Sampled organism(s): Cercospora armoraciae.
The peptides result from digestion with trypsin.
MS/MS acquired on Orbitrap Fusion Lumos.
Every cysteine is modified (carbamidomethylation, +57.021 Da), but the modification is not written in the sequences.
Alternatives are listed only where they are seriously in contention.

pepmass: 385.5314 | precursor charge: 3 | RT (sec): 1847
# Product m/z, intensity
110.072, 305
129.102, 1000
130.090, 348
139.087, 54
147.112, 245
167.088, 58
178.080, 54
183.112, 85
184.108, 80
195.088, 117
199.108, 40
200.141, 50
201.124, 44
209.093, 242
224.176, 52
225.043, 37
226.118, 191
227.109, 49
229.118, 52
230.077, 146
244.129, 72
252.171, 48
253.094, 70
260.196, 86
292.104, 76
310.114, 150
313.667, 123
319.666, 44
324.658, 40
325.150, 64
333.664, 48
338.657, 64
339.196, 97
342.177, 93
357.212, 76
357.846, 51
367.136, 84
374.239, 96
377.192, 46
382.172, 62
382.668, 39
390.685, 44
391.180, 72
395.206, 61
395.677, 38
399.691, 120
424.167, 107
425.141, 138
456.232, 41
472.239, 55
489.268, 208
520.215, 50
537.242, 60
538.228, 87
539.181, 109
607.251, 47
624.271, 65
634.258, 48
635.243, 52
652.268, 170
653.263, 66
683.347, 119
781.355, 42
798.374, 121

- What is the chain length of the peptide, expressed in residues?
  The peptide is 10 residues long.

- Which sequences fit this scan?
  DKLN(deam)GHDNLK - confident, 99%

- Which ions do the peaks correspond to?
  {"y1 +K": 147.112, "y2 +L": 260.196, "y3 +N": 374.239, "y4 +D": 489.268, "y5^2+ +H": 313.667, "y6 +G": 683.347, "y6^2+": 342.177, "y7 +N(deam)": 798.374, "y7^2+": 399.691, "y8^2+ +L": 456.232, "b2 +DK": 244.129, "b3 +L": 357.212, "b4 +N(deam)": 472.239, "b6^2+ +GH": 333.664, "b7^2+ +D": 391.180, "y1-H2O": 129.102, "y7-H2O^2+": 390.685, "b2-H2O": 226.118, "b6-H2O^2+": 324.658, "b6-NH3^2+": 325.150, "b7-H2O^2+": 382.172, "b7-NH3^2+": 382.668, "int(N(deam)GH)": 310.114, "int(HDN)": 367.136, "int(N(deam)GHD)": 425.141, "immonium H": 110.072}

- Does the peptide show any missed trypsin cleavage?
  1; cleavage was missed after K2.

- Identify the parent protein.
  Probable glucan endo-1,3-beta-glucosidase eglC (CKM354_001119500, A0A9P3FK65, Cercospora kikuchii), residues 160 to 169 (other genes whose proteins hold it: 1).

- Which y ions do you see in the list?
  y1, y2, y3, y4, y5, y6, y7 and y8.